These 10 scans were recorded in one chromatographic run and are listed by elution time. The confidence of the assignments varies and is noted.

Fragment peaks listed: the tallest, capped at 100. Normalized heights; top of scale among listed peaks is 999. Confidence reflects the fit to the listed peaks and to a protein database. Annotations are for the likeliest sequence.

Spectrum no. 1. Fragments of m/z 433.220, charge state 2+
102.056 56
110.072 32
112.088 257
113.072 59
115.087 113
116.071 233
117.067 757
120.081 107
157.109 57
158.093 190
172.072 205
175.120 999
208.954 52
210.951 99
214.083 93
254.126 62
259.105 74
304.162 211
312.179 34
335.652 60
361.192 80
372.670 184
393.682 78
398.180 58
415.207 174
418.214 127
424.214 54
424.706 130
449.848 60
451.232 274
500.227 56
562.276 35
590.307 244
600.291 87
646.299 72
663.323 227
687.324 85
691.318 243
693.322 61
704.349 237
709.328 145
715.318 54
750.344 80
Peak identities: y_1+ (175.12) | y_3+ (451.23) | immonium R-NH3 (112.09) | y_4-NH3+ (590.31) | b_6+ (691.32) | a_6+ (663.32) | y_2+ (304.16) | b_2+ (172.07) | y_1-NH3+ (158.09) | b_4+ (415.21) | prec-NH3++ (424.71) | immonium F (120.08) | b_3+ (259.11) | b_4-NH3+ (398.18) | y_1-H2O+ (157.11) | immonium E (102.06) | prec-H2O++ (424.21) | b_5+ (562.28)
Top candidate: (+57.02)-GGSRFER (prob. 0.70)

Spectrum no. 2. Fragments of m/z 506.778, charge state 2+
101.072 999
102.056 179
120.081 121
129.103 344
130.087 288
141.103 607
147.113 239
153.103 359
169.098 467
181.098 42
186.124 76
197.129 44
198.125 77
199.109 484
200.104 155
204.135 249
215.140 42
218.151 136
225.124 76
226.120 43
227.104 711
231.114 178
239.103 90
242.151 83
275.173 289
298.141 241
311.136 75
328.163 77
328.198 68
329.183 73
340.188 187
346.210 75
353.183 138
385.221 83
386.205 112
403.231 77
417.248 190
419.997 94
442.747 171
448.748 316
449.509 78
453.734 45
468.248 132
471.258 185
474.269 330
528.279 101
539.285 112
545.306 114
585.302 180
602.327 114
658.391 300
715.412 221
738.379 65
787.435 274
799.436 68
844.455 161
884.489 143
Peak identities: none
Top candidate: none found

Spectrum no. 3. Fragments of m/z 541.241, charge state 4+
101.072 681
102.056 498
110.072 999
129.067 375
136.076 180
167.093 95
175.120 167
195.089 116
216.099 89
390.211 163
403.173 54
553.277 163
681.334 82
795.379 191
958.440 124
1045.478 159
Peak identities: immonium H (110.07) | a_2+ (101.07) | immonium E (102.06) | b_2+ (129.07) | y_6+ (795.38) | immonium Y (136.08) | y_1+ (175.12) | y_3+ (390.21) | y_4+ (553.28) | y_8+ (1045.48) | y_7+ (958.44) | int. GH (195.09) | int. GH-CO (167.09) | int. SQ (216.10) | y_5+ (681.33)
Top candidate: GAEPGHEGSTGHSYNQYSQR (prob. 0.90)
Bond coverage: 8 of 19
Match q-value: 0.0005

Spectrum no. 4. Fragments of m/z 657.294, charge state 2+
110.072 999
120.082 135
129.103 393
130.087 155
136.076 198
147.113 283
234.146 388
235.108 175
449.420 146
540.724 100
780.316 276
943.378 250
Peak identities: immonium H (110.07) | y_1-H2O+ (129.10) | y_2+ (234.15) | y_1+ (147.11) | b_9+ (780.32) | b_10+ (943.38) | immonium Y (136.08) | y_1-NH3+ (130.09) | b_11++ (540.72)
Top candidate: DGGGASLAEYHSK and a sodium ion in place of a proton (+21.982 Da), position not fixed by the fragments (prob. 0.40)

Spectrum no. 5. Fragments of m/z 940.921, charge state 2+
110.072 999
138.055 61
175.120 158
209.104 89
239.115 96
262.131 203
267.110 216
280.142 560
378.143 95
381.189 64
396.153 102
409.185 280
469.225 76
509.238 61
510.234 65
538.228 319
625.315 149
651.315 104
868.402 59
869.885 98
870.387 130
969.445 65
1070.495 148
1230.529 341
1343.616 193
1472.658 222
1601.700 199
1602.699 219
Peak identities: immonium H (110.07) | b_3+ (280.14) | y_10+ (1230.53) | b_5+ (538.23) | b_4+ (409.19) | y_12+ (1472.66) | y_13+ 13C (1602.70) | int. HE (267.11) | b_3-H2O+ (262.13) | y_13+ (1601.70) | y_11+ (1343.62) | y_1+ (175.12) | y_5+ (625.32) | y_9+ (1070.50) | y_14++ 13C (870.39) | b_6+ (651.32) | int. HEE (396.15) | y_14++ (869.89) | int. HE-CO (239.12) | int. HEE-H2O (378.14) | int. AH (209.10) | y_3+ (469.23) | y_8+ (969.45) | a_5+ (510.23) | a_4+ (381.19) | int. HEEI (509.24) | y_7+ (868.40)
Top candidate: AAHEEIC(+57.02)TTNEGVMYR (prob. 0.99)
Bond coverage: 11 of 15
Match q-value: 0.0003
Organism: Equus caballus

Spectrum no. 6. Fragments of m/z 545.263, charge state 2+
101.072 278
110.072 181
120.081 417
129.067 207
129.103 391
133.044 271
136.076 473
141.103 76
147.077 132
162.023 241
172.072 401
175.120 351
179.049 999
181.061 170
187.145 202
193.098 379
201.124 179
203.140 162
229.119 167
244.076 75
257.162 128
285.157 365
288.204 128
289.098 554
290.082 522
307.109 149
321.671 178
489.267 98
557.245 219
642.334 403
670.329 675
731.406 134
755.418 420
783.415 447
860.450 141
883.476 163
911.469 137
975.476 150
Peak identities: y_1+ (179.05) | b_6+ (670.33) | y_2-H2O+ (289.10) | y_2-NH3+ (290.08) | b_7+ (783.42) | a_7+ (755.42) | a_6+ (642.33) | int. GNL (285.16) | immonium Q (101.07) | immonium C(cam) (133.04) | b_5+ (557.25) | a_8+ (883.48) | y_2+ (307.11) | y_7+ (860.45) | b_8+ (911.47)
Top candidate: DNRGNLLQC(+57.02) (prob. 0.99)
Bond coverage: 5 of 8
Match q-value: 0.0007
Organism: Equus caballus

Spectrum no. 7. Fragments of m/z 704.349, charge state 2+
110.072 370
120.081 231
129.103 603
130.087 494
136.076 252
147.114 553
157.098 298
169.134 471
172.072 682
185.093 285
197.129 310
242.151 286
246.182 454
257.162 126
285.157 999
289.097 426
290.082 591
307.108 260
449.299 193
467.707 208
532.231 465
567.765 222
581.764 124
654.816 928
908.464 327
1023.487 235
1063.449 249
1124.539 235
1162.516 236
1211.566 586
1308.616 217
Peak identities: y_11++ (654.82) | y_1-H2O+ (129.10) | y_10+ (1211.57) | y_1+ (147.11) | y_1-NH3+ (130.09) | a_2+ (169.13) | y_2+ (246.18) | immonium H (110.07) | y_7+ (908.46) | b_2+ (197.13) | int. PS-CO (157.10) | int. PS (185.09) | b_10+ (1162.52) | y_9+ (1124.54) | y_8+ (1023.49) | immonium F (120.08) | y_11+ (1308.62) | b_10++ (581.76)
Top candidate: VPSTDFLHNEVK plus a sodium ion in place of a proton (+21.982 Da), site not determined (prob. 0.90)
Organism: Equus caballus

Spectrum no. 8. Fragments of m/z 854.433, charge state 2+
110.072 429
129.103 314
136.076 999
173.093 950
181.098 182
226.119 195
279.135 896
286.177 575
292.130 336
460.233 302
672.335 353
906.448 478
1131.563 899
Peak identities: immonium Y (136.08) | b_2+ (173.09) | y_10+ (1131.56) | y_2+ (279.14) | b_3+ (286.18) | y_8+ (906.45) | immonium H (110.07) | y_6+ (672.34) | int. YQ (292.13) | int. PQPH (460.23) | int. QP (226.12)
Top candidate: TAIYQPQPHPQPAPY (prob. 0.90)
Bond coverage: 6 of 14
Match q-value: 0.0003
Organism: Equus caballus

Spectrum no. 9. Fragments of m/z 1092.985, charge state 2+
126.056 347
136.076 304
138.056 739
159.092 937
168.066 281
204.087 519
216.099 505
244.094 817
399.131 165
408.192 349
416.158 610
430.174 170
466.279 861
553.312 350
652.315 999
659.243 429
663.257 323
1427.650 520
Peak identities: y_5+ (652.32) | immonium W (159.09) | b_2+ (244.09) | int. WND (416.16) | y_11+ (1427.65) | a_2+ (216.10) | b_5+ (659.24) | y_3+ (408.19) | int. PC(+57.02)NYQ (663.26) | immonium Y (136.08) | b_3+ (430.17)
Top candidate: (+57.02)-GEWNDVPC(+57.02)NYQLPFTC(+57.02)K (prob. 0.35)

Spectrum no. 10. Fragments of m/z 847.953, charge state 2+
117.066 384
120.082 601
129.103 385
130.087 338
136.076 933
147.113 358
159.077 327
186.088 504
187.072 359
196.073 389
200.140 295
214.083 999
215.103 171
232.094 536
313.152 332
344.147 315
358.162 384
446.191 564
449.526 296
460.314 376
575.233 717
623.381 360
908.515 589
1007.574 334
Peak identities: b_2-H2O+ (214.08) | immonium Y (136.08) | b_5+ (575.23) | y_8+ (908.52) | b_4+ (446.19) | b_2+ (232.09) | y_1-H2O+ (129.10) | int. DEL (358.16) | a_1+ (117.07) | y_4+ (460.31) | y_5+ (623.38) | y_1+ (147.11) | y_1-NH3+ (130.09) | y_9+ (1007.57) | b_3-H2O+ (313.15) | int. VDE (344.15) | int. VD (215.10)
Top candidate: (+57.02)-SSVDELVGIDYSLLK (prob. 0.75)

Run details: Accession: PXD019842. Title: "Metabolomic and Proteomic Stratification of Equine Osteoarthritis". Sample organism: Equus caballus. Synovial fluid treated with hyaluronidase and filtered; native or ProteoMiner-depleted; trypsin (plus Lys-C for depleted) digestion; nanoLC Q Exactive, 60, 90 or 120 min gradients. Proteins were subjected to digestion with trypsin. Spectra from Q Exactive.